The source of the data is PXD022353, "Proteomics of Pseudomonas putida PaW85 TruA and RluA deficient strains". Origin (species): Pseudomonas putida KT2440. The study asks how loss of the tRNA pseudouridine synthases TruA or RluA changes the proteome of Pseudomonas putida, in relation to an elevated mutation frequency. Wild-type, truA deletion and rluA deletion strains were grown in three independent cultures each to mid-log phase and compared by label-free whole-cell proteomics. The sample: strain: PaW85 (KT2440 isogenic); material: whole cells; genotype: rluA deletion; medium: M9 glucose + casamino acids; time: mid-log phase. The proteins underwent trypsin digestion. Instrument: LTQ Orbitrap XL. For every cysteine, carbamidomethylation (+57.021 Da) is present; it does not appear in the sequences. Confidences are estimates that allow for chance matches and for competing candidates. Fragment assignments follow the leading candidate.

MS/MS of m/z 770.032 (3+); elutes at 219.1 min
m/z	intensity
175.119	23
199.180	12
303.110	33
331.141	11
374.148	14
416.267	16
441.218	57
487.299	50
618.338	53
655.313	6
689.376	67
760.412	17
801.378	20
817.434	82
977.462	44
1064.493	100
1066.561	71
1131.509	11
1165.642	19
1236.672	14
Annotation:
  175.12 y1 +R
  487.30 y5
  618.34 y6 +M
  689.38 y7 +A
  760.41 y8 +A
  817.43 y9 +G
  977.46 y10 +C
  1064.49 y11 +S
  801.38 b7
  1131.51 b10 +LCG
  331.14 internal LCG
Leading candidate: LMQEEGILCGISCGAAMAAAVR [0.99]
Modifications: only the fixed ones
Formula: C94H162N28O31S4
Theoretical neutral mass: 2307.0844 Da
Explained intensity: 66%
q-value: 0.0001
Neutral mass: 2307.074 Da
Probably mixed in: NGMAVGEAILFFNR/2 at m/z 769.89, with b3 303.11, b4 374.15, y9 1066.56, y10 1165.64, y11 1236.67